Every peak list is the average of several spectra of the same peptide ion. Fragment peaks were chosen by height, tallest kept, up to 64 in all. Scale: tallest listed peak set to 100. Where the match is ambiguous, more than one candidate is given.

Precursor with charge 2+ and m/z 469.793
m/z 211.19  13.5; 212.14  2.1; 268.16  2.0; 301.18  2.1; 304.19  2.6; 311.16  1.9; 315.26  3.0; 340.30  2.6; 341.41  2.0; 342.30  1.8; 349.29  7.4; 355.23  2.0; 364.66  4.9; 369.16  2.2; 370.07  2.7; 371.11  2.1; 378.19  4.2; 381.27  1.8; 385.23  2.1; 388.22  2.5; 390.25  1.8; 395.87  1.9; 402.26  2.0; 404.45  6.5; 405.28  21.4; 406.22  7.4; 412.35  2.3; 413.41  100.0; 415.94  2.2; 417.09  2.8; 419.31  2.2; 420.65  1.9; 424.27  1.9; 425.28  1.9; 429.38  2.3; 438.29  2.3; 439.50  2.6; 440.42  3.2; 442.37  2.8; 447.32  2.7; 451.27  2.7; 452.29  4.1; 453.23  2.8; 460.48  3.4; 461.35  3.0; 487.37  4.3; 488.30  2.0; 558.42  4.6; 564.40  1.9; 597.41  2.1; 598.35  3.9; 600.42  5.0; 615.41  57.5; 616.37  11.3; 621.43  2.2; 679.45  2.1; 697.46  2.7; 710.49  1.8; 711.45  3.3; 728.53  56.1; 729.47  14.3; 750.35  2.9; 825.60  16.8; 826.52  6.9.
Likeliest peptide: LPLGSRPAK [very high]
Mods: none
Molecular formula: C42H75N13O11
Theoretical neutral mass: 937.5709 Da
Explained intensity: 65%
Taxon: Escherichia coli
Order taken from the database: S5-R6, P7-K9
Peaks accounted for: y_3 = 315.26, y_5 = 558.42, y_6 = 615.41, y_7 = 728.53, y_8 = 825.60, y_8^2+ = 413.41, b_2 = 211.19, b_4 = 381.27, y_6-18 = 597.41, y_6-17 = 598.35, y_7-17 = 711.45, y_6 isotope = 616.37, y_7 isotope = 729.47, y_8 isotope = 826.52

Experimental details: Sample organism: Escherichia coli. These are HCD spectra. Expect fragment mass errors of up to 0.5 m/z.